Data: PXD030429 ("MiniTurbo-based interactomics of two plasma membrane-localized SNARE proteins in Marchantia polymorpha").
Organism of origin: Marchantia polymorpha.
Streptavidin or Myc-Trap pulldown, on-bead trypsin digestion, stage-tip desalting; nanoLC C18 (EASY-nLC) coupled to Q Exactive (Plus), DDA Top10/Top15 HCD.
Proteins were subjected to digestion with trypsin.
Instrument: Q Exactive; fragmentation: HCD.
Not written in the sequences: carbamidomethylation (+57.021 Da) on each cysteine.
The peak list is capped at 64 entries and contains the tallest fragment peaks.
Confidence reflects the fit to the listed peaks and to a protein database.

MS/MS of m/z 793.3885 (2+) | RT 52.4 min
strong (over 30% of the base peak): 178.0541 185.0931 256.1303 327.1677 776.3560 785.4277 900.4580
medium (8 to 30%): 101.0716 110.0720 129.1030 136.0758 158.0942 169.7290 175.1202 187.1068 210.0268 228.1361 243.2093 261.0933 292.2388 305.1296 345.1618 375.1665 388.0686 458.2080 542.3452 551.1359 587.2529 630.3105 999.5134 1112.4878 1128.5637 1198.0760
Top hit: [+42.0106]-AAAAMEVDGADRPAAK (prob. 99%)
Modified residues: acetylation on the N-terminus
Chemical formula: C65H108N20O24S
Calculated mass: 1584.7566 Da
Precursor error: +3.7 ppm
Intensity explained: 59%
Backbone bonds with an ion: 8 of 15
Neutral mass: 1584.762 Da
Stretches of unproven order: A1-A2, G9-D11, R12-K16
Fragment assignments:
| m/z | ion |
|---|---|
| 327.1677 | b4 |
| 256.1303 | b3 |
| 900.4580 | y9 |
| 185.0931 | b2 |
| 785.4277 | y8 |
| 1128.5637 | y11 |
| 542.3452 | y5 |
| 129.1030 | y1-H2O |
| 587.2529 | b6 |
| 458.2080 | b5 |
| 228.1361 | a3 |
| 261.0933 | ME internal |
| 630.3105 | y12++ |
| 345.1618 | AAAM internal |